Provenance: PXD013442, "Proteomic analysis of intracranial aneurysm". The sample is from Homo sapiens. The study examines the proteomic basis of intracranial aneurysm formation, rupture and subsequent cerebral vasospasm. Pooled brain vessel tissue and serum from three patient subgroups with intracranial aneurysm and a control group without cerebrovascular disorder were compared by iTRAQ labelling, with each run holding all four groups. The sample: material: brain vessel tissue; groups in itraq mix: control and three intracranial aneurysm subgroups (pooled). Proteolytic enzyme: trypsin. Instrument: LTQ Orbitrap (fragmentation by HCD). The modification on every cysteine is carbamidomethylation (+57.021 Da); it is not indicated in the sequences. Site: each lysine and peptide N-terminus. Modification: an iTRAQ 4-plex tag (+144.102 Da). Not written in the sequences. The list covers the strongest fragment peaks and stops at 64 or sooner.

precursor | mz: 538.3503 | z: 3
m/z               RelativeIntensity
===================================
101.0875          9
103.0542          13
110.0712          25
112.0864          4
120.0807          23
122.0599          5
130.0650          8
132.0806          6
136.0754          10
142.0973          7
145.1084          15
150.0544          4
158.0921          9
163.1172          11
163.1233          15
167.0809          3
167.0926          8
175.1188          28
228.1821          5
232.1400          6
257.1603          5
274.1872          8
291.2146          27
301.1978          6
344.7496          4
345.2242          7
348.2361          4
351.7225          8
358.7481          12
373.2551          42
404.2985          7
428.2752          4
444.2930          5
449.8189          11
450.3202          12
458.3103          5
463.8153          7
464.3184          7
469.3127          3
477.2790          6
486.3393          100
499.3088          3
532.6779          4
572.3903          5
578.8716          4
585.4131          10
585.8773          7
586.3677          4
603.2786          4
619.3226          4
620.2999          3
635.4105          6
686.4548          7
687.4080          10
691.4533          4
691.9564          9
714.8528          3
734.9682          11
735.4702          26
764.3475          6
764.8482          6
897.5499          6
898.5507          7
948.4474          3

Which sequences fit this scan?
SLVKPITQLLGR (0.99)

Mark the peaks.
112.0864 imm(R-NH3); 145.1084 whole tag; 158.0921 y1-NH3; 175.1188 y1; 232.1400 b1; 345.2242 b2; 358.7481 b4++; 444.2930 b3; 458.3103 y4; 463.8153 b6++; 464.3184 b6++ iso1; 532.6779 precursor-NH3+++; 586.3677 y5; 687.4080 y6; 691.4533 b10++; 897.5499 y8; 898.5507 y8 iso1

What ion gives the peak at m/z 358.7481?
m/z 358.7481 represents b4++, namely the first 4 residues (SLVK), charge 2+.

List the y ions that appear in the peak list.
y1, y4, y5, y6 and y8.

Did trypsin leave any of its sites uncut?
No site was missed.